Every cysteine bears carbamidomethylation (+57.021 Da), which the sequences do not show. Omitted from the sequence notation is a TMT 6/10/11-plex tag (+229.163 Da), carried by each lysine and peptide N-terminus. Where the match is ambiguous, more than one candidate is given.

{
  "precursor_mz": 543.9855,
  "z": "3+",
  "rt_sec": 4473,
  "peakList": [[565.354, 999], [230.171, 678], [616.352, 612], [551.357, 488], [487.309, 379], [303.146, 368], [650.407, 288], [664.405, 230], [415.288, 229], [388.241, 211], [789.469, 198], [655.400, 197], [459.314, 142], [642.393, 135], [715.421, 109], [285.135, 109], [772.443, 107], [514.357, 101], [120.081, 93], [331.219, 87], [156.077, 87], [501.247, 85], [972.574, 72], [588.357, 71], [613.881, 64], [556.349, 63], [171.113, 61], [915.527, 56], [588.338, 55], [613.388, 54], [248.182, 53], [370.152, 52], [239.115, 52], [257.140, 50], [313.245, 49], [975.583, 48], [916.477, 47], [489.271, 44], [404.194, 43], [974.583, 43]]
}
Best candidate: TGVEVGKPTHF
Probability correct: 99%
Modifications: only the fixed ones | Precursor error: +3.4 ppm | Intensity explained: 74% | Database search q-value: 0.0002 | Protein: Filamin-C (Flnc, Q8VHX6) | Measured neutral mass: 1628.935 Da | Stretches of unproven order: H10-F11
Ion assignments: b(7)++ = 565.354 | intact tag = 230.171 | b(4) = 616.352 | b(3) = 487.309 | y(2) = 303.146 | b(9)++ = 664.405 | internal-GK = 415.288 | b(2) = 388.241 | b(9)-H2O++ = 655.400 | a(3) = 459.314 | b(5) = 715.421 | y(2)-H2O = 285.135 | b(6) = 772.443 | internal-VGK = 514.357 | immonium F = 120.081 | b(1) = 331.219 | y(4) = 501.247 | a(4) = 588.357 | b(8)++ = 613.881 | b(7)-H2O++ = 556.349 | y(6) = 915.527 | internal-GKPT = 613.388 | internal-TH = 239.115 | y(3) = 404.194

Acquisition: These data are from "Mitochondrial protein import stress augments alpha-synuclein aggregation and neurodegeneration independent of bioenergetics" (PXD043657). Biological source: Mus musculus. Proteins were subjected to digestion with trypsin. For these measurements the instrument was Orbitrap Fusion Lumos.